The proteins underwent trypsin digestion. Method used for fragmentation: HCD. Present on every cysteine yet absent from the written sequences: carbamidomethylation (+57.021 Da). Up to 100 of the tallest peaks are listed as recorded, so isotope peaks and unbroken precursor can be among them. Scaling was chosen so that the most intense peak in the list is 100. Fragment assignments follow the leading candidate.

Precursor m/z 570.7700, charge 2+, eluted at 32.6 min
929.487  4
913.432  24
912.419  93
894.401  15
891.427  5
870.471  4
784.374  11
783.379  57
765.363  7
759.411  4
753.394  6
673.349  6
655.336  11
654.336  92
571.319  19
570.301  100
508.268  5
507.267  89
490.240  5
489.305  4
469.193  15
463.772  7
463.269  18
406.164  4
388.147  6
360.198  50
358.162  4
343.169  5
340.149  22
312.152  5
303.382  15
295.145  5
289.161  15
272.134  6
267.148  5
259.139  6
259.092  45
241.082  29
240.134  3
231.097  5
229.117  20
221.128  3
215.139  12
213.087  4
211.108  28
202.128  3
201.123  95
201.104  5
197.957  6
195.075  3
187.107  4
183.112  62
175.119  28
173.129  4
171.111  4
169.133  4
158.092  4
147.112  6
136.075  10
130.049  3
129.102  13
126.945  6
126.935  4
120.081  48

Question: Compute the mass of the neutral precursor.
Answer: 1139.525 Da, from (m/z − 1.00728) × 2.

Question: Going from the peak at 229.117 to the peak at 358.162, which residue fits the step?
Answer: Spacing 129.045 -> glutamate (E), residue mass 129.043.

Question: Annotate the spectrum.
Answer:
175.119 → y1 +R
289.161 → y2 +N
360.198 → y3 +A
507.267 → y4 +F
654.336 → y5 +F
783.379 → y6 +E
912.419 → y7 +E
229.117 → b2 +EV
358.162 → b3 +E
158.092 → y1-NH3
272.134 → y2-NH3
343.169 → y3-NH3
490.240 → y4-NH3
765.363 → y6-H2O
894.401 → y7-H2O
211.108 → b2-H2O
340.149 → b3-H2O
469.193 → b4-H2O
201.123 → a2
231.097 → internal EE-CO
241.082 → internal EE-H2O
259.092 → internal EE
267.148 → internal FF-CO
295.145 → internal FF
120.081 → Imm-F
202.128 → a2 M+1
508.268 → y4 M+1
655.336 → y5 M+1

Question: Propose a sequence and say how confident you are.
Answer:
* EVEEFFANR 99%